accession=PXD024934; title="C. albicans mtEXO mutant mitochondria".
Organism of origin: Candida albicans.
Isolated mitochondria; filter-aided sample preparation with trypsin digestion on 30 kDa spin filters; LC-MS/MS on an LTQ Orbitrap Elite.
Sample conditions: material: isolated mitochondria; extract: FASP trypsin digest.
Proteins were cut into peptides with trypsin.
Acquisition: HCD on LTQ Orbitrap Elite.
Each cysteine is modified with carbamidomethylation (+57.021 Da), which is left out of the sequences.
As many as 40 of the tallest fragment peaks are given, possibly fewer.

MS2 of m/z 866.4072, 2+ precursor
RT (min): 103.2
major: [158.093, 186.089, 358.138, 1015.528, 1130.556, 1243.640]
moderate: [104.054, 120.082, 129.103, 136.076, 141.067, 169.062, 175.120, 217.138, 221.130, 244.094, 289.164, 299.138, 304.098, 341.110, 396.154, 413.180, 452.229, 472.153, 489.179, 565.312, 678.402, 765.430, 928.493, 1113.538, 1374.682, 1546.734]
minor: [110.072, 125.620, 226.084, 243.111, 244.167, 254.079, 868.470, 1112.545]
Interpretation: NAGDMIN(deam)SYSILYNR (prob. 99%)
PTMs: deamidation on N7
Theoretical neutral mass: 1730.7934 Da
Matched intensity: 85%
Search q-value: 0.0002
From protein: ATP synthase subunit gamma (ATP3, A0A1D8PRY3)
Location: 259-273
Protein's organism: Candida albicans
Residues whose order the peaks leave open: N1-A2
Marked peaks: 175.120 -> y1, 289.164 -> y2, 452.229 -> y3, 565.312 -> y4, 678.402 -> y5, 765.430 -> y6, 928.493 -> y7, 1015.528 -> y8, 1130.556 -> y9, 1243.640 -> y10, 1374.682 -> y11, 1546.734 -> y13, 186.089 -> b2, 243.111 -> b3, 358.138 -> b4, 489.179 -> b5, 1112.545 -> y9-H2O, 1113.538 -> y9-NH3, 169.062 -> b2-NH3, 226.084 -> b3-NH3, 341.110 -> b4-NH3, 472.153 -> b5-NH3, 158.093 -> a2, 244.094 -> int. AGD, 304.098 -> int. GDM, 104.054 -> Imm-M, 136.076 -> Imm-Y